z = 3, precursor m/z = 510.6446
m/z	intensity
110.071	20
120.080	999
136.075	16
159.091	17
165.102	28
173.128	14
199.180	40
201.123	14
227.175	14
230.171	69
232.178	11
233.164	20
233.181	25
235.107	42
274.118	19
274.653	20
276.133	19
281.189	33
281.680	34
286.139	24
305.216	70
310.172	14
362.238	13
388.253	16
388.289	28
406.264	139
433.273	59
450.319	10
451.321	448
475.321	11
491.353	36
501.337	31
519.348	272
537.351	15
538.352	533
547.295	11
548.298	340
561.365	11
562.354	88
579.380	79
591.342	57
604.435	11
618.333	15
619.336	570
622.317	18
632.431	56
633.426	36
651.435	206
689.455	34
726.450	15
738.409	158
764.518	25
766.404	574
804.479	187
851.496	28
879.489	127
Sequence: [+304.2071]-QDAFLLSK[+304.2071] (near certain)
Mods: a TMTpro tag on the N-terminus and a TMTpro tag on K8 | Formula: C58[13C]14H118N12[15N]4O19 | Monoisotopic mass: 1528.9110 Da | Precursor mass error: +0.6 ppm | Taxon: Homo sapiens | Order not shown by the fragments: none
Explained peaks: 451.321 (y1 +K[+304.2071]), 538.352 (y2 +S), 651.435 (y3 +L), 764.518 (y4 +L), 433.273 (b1 +[+304.2071]-Q), 548.298 (b2 +D), 619.336 (b3 +A), 766.404 (b4 +F), 879.489 (b5 +L), 633.426 (y3-H2O), 591.342 (a3), 738.409 (a4), 851.496 (a5), 173.128 (int(LS-CO)), 199.180 (int(LL-CO)), 201.123 (int(LS)), 227.175 (int(LL)), 120.080 (imm. F), 305.216 (tag ion)

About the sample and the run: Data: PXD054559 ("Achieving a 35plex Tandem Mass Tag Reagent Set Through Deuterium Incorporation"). This sample is of Homo sapiens origin. Experimental condition: material: cells. Enzymatic digestion was performed using trypsin. The peptide ions were fragmented by HCD.